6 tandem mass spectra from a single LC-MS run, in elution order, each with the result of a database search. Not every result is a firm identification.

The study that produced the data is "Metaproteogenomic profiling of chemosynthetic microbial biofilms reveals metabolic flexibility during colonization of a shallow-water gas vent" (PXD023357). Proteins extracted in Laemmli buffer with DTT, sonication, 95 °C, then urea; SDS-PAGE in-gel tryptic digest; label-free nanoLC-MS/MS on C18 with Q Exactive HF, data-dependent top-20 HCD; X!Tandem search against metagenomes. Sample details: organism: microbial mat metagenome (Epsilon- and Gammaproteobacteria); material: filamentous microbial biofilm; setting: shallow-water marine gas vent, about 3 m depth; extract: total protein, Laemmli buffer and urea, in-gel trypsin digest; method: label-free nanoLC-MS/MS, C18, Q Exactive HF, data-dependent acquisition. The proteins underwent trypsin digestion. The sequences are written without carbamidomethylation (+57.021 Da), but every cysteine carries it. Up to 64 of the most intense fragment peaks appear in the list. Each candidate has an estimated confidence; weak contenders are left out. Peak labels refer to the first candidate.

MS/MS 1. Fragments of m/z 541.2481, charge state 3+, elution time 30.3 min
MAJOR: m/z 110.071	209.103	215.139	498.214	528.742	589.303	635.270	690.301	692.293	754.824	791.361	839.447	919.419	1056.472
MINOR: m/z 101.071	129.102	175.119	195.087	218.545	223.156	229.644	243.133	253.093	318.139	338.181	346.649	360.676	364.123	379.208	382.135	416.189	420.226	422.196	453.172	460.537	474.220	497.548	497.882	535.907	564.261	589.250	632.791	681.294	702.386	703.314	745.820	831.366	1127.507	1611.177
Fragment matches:
y1+ 175.119
y2+ 338.181
y3+ 498.214
y4+ 635.270
y4++ 318.139
y5+ 692.293
y5++ 346.649
y6+ 791.361
y7+ 919.419
y8+ 1056.472
y8++ 528.742
y9+ 1127.507
y9++ 564.261
y10++ 632.791
y10+++ 422.196
y11++ 690.301
y11+++ 460.537
y12++ 754.824
b2+ 243.133
b6+ 703.314
b7+ 831.366
b7++ 416.189
y11-H2O++ 681.294
y12-H2O++ 745.820
a2+ 215.139
GH internal 195.087
HA internal 209.103
DH internal 253.093
EDH-H2O internal 364.123
EDH internal 382.135
EDHA internal 453.172
HAHQ internal 474.220
immonium Q 101.071
immonium H 110.071
Suggested sequence: IEDHAHQVGHCYR (prob. 0.99)
Formula: C68H100N24O21S | Calculated monoisotopic mass: 1620.7216 Da | Explained intensity: 81% | Residues the ladder does not order: none

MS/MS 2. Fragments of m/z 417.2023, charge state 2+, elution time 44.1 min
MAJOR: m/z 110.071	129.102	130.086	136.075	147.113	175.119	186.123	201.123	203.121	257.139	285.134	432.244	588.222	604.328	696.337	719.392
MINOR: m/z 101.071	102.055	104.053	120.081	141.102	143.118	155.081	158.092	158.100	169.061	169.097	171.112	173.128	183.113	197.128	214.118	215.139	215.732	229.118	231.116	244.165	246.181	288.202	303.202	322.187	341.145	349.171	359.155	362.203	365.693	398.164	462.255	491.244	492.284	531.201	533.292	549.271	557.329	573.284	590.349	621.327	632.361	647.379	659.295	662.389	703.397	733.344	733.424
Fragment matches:
y1+ 147.113
y2+ 246.181
y3+ 303.202
y5+ 549.271
y6+ 696.337
b2+ 285.134
b4+ 531.201
b5+ 588.222
y1-H2O+ 129.102
y1-NH3+ 130.086
b3-H2O+ 398.164
a2+ 257.139
immonium M 104.053
immonium H 110.071
immonium F 120.081
Suggested sequence: HFMDGVK (prob. 0.95)
Formula: C37H56N10O10S | Calculated monoisotopic mass: 832.3902 Da | Explained intensity: 40% | Residues the ladder does not order: M3-D4

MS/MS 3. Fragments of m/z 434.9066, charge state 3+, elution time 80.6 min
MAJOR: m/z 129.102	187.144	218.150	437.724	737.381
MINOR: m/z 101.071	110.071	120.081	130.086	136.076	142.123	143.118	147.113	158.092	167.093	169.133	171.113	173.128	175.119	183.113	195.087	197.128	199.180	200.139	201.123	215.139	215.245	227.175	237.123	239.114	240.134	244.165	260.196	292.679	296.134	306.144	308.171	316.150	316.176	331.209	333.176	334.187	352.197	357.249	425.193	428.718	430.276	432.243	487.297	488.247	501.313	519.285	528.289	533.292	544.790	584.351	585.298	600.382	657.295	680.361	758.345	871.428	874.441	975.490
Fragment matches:
y1+ 147.113
y2+ 218.150
y3+ 333.176
y3++ 167.093
y4+ 432.243
y5+ 533.292
y6+ 680.361
y7+ 737.381
y8+ 874.441
y8++ 437.724
y9+ 975.490
y9++ 488.247
y10++ 544.790
b2+ 215.139
y1-H2O+ 129.102
y1-NH3+ 130.086
y2-H2O+ 200.139
y2-NH3+ 201.123
y3-NH3+ 316.150
y8-H2O++ 428.718
b2-H2O+ 197.128
a2+ 187.144
HG internal 195.087
LI-CO internal 199.180
LI internal 227.175
TH internal 239.114
THG internal 296.134
GFT internal 306.144
ITH-H2O internal 334.187
ITH internal 352.197
immonium H 110.071
immonium F 120.081
Suggested sequence: TLITHGFTVDAK (prob. 0.99)
Formula: C59H95N15O18 | Calculated monoisotopic mass: 1301.6980 Da | Explained intensity: 71% | Residues the ladder does not order: T1-L2

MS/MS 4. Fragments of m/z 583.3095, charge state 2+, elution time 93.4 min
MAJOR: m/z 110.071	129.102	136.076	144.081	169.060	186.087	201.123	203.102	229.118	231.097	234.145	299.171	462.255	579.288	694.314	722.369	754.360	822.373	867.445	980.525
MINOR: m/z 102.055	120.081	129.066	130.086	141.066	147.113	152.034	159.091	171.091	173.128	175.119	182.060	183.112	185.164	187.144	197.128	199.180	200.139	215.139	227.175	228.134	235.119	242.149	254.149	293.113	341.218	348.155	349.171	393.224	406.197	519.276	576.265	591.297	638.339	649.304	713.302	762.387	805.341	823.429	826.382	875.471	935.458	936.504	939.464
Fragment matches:
y1+ 147.113
y2+ 234.145
y3+ 349.171
y4+ 462.255
y5+ 591.297
y6+ 754.360
y7+ 867.445
y8+ 980.525
b2+ 186.087
b3+ 299.171
y1-H2O+ 129.102
y1-NH3+ 130.086
b2-NH3+ 169.060
LYE internal 406.197
LLYE internal 519.276
immonium E 102.055
immonium Y 136.076
Suggested sequence: GQLLYEIDSK (prob. 0.50) or GQILYEIDSK (prob. 0.50)

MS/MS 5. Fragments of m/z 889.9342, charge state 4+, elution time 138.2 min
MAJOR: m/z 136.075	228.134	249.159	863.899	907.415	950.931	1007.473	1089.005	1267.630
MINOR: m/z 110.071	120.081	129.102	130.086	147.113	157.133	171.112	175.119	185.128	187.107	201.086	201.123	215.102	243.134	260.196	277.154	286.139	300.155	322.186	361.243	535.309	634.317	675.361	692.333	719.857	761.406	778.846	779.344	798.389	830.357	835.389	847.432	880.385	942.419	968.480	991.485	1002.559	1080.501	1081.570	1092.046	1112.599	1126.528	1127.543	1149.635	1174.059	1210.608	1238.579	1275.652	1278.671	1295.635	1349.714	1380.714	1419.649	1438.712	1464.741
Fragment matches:
y1+ 175.119
y4+ 535.309
y6+ 761.406
y12++ 778.846
y13++ 835.389
y14++ 863.899
y15++ 907.415
y16++ 950.931
y17++ 1007.473
y18++ 1089.005
y20++ 1174.059
y21++ 1238.579
b2+ 277.154
b8+ 968.480
b9+ 1081.570
b10+ 1210.608
b11+ 1267.630
b11++ 634.317
b12+ 1380.714
y16-NH3++ 942.419
y18-NH3++ 1080.501
a2+ 249.159
GL internal 171.112
LS internal 201.123
LN internal 228.134
EL internal 243.134
LEG internal 300.155
PHLNTE internal 692.333
immonium H 110.071
immonium F 120.081
immonium Y 136.075
y12++ isotope 779.344
Suggested sequence: IYPHLNTELEGLYLSSGIYCTQNEPEGFRR (prob. 0.99)
Formula: C158H238N42O50S | Calculated monoisotopic mass: 3555.7093 Da | Explained intensity: 68% | Residues the ladder does not order: I1-Y2, P3-E8, Y19-E24, P25-E26, G27-R29

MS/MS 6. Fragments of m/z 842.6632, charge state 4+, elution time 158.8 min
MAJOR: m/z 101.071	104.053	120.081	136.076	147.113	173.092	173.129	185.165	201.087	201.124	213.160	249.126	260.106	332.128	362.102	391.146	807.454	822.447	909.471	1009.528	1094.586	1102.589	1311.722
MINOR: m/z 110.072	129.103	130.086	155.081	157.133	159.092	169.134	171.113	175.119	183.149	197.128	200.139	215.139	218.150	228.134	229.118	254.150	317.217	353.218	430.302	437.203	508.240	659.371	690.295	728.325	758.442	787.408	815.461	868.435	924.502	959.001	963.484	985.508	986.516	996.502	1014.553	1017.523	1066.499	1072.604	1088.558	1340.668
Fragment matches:
y1+ 147.113
y3+ 317.217
y4+ 430.302
y8+ 815.461
y10+ 1014.553
y15++ 787.408
y17++ 909.471
y18++ 959.001
y19++ 1009.528
y21++ 1094.586
b2+ 201.087
b3+ 332.128
b6+ 690.295
y1-H2O+ 129.103
y1-NH3+ 130.086
a2+ 173.092
MMQ internal 391.146
immonium Q 101.071
immonium M 104.053
immonium H 110.072
Suggested sequence: AEMMQVM(ox)DDIGLTVMLGHHEVAQAQGEIGIK (prob. 0.90)
Formula: C142H235N39O47S4 | Calculated monoisotopic mass: 3366.6080 Da | Explained intensity: 36% | Residues the ladder does not order: A1-E2, M4-V6, M7-I10, G11-L12, M15-L16, G17-V21, A22-Q23, A24-E27, G29-I30